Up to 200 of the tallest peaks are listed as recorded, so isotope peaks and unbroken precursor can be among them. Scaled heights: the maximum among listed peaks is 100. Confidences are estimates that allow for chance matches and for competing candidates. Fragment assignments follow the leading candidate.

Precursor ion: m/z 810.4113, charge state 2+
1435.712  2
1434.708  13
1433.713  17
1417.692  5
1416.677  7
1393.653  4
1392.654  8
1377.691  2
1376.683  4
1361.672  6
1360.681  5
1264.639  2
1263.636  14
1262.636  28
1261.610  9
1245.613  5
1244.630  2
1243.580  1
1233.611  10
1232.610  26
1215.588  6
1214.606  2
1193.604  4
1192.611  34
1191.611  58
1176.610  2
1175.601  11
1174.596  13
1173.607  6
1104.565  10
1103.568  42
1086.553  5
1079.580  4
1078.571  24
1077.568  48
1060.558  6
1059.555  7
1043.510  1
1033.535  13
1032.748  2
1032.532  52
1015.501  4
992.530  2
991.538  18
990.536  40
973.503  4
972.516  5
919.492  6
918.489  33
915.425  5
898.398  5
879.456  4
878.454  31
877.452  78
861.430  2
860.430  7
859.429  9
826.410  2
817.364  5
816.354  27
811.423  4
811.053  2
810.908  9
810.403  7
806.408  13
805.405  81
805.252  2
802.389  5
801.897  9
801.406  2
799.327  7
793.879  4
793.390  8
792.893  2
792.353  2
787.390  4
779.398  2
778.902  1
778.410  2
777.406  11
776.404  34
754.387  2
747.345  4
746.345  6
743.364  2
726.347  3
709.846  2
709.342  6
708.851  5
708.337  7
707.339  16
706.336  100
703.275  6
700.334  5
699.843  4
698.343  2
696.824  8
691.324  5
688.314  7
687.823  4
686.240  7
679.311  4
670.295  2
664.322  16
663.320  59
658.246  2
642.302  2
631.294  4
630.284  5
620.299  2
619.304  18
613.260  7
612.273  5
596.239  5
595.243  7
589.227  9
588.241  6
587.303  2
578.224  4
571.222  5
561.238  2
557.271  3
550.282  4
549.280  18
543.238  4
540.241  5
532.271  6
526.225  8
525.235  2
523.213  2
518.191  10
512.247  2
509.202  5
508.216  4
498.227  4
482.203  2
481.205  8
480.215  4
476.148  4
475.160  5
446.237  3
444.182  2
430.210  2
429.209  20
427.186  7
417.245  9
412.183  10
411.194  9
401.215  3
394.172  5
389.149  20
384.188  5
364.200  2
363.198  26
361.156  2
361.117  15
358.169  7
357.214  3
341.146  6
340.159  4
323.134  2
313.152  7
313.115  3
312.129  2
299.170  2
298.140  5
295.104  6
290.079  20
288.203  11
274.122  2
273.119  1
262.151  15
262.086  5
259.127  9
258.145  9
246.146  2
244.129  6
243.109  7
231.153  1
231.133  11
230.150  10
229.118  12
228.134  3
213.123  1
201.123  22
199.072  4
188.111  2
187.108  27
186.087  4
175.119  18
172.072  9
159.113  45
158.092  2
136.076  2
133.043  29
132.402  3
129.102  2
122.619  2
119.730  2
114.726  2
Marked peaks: 175.119 y1 +R, 262.151 y2 +S, 363.198 y3 +T, 549.280 y4 +W, 663.320 y5 +N, 776.404 y6 +I, 877.452 y7 +T, 990.536 y8 +L, 1077.568 y9 +S, 1191.611 y10 +N, 1376.683 y12 +NA, 1433.713 y13 +G, 187.108 b2 +SV, 244.129 b3 +G, 358.169 b4 +N, 429.209 b5 +A, 630.284 b7 +NS, 743.364 b8 +L, 158.092 y1-NH3, 972.516 y8-H2O, 973.503 y8-NH3, 1059.555 y9-H2O, 1173.607 y10-H2O, 587.303 y10-H2O 2+, 1244.630 y11-H2O, 1245.613 y11-NH3, 1416.677 y13-NH3, 708.851 y13-NH3 2+, 340.159 b4-H2O, 341.146 b4-NH3, 411.194 b5-H2O, 412.183 b5-NH3, 526.225 b6-NH3, 612.273 b7-H2O, 613.260 b7-NH3, 726.347 b8-NH3, 826.410 b9-H2O, 159.113 a2, 401.215 a5, 801.406 p-H2O 2+, 801.897 p-NH3 2+, 172.072 internal GN, 186.087 internal NA, 201.123 internal SL, 228.134 internal IN, 243.109 internal GNA, 273.119 internal ANS, 188.111 b2 isotope, 364.200 y3 isotope, 430.210 b5 isotope, 550.282 y4 isotope, 664.322 y5 isotope, 777.406 y6 isotope, 778.410 y6 2nd isotope, 878.454 y7 isotope, 879.456 y7 2nd isotope, 991.538 y8 isotope, 1060.558 y9-H2O isotope, 1078.571 y9 isotope, 1079.580 y9 2nd isotope, 1192.611 y10 isotope, 1193.604 y10 2nd isotope, 1377.691 y12 isotope, 1417.692 y13-NH3 isotope, 1434.708 y13 isotope, 1435.712 y13 2nd isotope
Putative peptide: SVGNANSLTINWTSR (very strong)
PTMs: none; Monoisotopic mass: 1618.8063 Da; Precursor error: +1.1 ppm; Bonds covered: 13 of 14; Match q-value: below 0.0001
Further peaks fit a co-eluting peptide: DLC(+57.02)EANLVSSDELR/2 at m/z 810.88, with 229.118 b2, 288.203 y2, 389.149 b3, 417.245 y3, 518.191 b4, 532.271 y4, 589.227 b5, 619.304 y5, 703.275 b6, 706.336 y6, 805.405 y7, 816.354 b7, 915.425 b8, 918.489 y8, 1032.532 y9, 1103.568 y10, 1232.610 y11

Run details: For digestion, trypsin was used. Instrument and fragmentation method: Q Exactive, HCD.